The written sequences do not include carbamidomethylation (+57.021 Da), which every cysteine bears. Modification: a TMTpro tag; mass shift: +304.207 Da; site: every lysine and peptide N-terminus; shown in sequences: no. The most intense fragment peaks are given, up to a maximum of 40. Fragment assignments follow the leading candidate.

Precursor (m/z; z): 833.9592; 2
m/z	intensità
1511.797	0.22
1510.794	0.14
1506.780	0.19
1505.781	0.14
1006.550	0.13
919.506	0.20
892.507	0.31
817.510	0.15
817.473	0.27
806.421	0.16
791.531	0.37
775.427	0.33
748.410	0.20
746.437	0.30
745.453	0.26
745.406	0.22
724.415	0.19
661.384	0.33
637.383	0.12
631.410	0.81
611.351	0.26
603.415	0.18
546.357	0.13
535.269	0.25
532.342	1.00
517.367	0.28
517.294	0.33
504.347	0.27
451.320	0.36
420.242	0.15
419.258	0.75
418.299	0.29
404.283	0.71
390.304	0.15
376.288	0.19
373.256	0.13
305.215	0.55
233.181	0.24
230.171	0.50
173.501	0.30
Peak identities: 451.320 [y1] | 611.351 [y2] | 748.410 [y3] | 517.294 [y6^2] | 420.242 [b1] | 535.269 [b2] | 806.421 [b5] | 919.506 [b6] | 305.215 [tag ion]
Proposed peptides:
  DDVTALHCK, probability 99%
Modifications: only the fixed ones | Elemental formula: C59[13C]14H121N15[15N]4O22S | Mass error: +2.0 ppm | Explained intensity: 20% | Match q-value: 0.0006 | Observed mass: 1665.904 Da

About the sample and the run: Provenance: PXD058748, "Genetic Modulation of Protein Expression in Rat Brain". Sample from Rattus norvegicus. Recorded for this sample: material: whole brain. Proteins were cut into peptides with trypsin. Peptides were fragmented with HCD and the spectra were recorded on Orbitrap Fusion.